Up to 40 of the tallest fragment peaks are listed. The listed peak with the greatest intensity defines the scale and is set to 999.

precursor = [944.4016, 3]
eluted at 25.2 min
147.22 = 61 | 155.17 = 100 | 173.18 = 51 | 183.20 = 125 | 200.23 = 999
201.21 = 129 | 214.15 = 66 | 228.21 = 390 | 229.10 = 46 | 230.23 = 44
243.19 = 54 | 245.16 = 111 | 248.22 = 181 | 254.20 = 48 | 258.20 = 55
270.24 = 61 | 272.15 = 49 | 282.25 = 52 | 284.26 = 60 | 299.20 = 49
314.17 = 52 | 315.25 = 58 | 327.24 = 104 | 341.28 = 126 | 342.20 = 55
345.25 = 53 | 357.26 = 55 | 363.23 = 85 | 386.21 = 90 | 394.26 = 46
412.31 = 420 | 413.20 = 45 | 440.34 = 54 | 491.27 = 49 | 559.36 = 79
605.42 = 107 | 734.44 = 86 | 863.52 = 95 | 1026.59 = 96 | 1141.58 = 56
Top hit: NILGSSLADESDEDDEDYEENKDTK
Assignment confidence: 90%
Modifications: none
Formula: C114H175N29O55
Monoisotopic mass: 2830.1788 Da
Precursor error: +1.5 ppm
Bond coverage: 11 of 24
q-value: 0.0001
From protein: RNA-binding protein 34 (411091, A0A7M7GAT6)
Residues: 156-180
Protein's organism: Apis mellifera
Stretches of unproven order: N1-I2, G4-E16
Fragment matches: 147.22 (y1+), 248.22 (y2+), 363.23 (y3+), 491.27 (y4+), 605.42 (y5+), 734.44 (y6+), 863.52 (y7+), 1026.59 (y8+), 1141.58 (y9+), 228.21 (b2+), 341.28 (b3+), 345.25 (y3-H2O+), 200.23 (a2+)

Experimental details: Species sampled: Apis mellifera. Sample details: material: hemocytes; extract: cell-surface tryptic shaving peptides. Digestion protease: trypsin. Tandem mass spectra were obtained on Orbitrap Exploris 240 by means of HCD fragmentation. Fragment masses are of low resolution, good to about 0.5 m/z.